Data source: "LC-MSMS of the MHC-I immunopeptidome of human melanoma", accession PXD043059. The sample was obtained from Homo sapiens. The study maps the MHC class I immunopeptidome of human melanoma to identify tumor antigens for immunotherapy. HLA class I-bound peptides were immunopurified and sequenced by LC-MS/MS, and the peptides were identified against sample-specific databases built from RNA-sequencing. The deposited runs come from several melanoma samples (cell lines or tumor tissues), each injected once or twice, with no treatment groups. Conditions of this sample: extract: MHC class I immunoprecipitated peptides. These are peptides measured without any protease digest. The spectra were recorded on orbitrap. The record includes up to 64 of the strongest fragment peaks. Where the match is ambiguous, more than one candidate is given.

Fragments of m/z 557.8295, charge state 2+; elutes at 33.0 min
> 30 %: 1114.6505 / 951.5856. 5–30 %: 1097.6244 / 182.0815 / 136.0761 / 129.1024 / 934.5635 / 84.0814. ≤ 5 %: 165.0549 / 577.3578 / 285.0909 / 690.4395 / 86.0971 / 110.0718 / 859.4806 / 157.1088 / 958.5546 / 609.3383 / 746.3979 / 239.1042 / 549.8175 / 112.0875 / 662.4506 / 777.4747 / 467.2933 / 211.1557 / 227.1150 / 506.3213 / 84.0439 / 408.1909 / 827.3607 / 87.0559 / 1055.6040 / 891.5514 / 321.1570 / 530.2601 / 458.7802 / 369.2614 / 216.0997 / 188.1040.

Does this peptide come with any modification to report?
No modification to report.

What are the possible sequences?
{"RVLHAISRY": "secure, 99%"}

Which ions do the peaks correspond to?
1114.6505 = precursor, 182.0815 = y1, 136.0761 = Y immonium, 577.3578 = b5, 690.4395 = b6, 86.0971 = L/I immonium, 110.0718 = H immonium, 859.4806 = y7, 958.5546 = y8, 609.3383 = y5, 746.3979 = y6, 112.0875 = R-NH3 immonium, 662.4506 = a6, 777.4747 = b7, 467.2933 = b8(2+), 506.3213 = b4, 408.1909 = y3-NH3, 321.1570 = y2-NH3, 458.7802 = b8-NH3(2+), 369.2614 = b3